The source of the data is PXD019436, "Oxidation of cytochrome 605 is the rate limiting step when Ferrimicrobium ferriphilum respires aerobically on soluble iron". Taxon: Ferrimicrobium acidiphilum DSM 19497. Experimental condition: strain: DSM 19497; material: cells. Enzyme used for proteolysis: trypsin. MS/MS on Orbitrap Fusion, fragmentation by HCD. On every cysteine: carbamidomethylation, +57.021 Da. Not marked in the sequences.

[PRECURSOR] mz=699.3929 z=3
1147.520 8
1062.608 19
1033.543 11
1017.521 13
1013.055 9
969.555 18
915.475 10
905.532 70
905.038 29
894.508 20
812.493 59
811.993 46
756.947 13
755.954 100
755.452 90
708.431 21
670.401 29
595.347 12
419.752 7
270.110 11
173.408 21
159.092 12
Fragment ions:
- y(11)^2+, 670.401
- y(13)^2+ +LG, 755.452
- y(14)^2+ +I, 811.993
- y(15)^2+ +W, 905.038
- y(16)^2+ +E, 969.555
- b(3)-H2O, 270.110
- W immonium, 159.092
- y(13)^2+ iso1, 755.954
- y(14)^2+ iso1, 812.493
Interpretation: ASEWILGPRPALELFLQR (strong, 90%)
Molecular formula: C98H154N26O25
Calculated mass: 2095.1578 Da
Cleavages seen: 5 of 17
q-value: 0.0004
Observed mass: 2095.157 Da
Likely co-fragmented peptide: QALQHLVDQPAWITSFLK, 3+, precursor 699.05. Ions: y(5) 595.347, y(6) 708.431, y(7) 894.508, b(9) 1033.543, y(9) 1062.608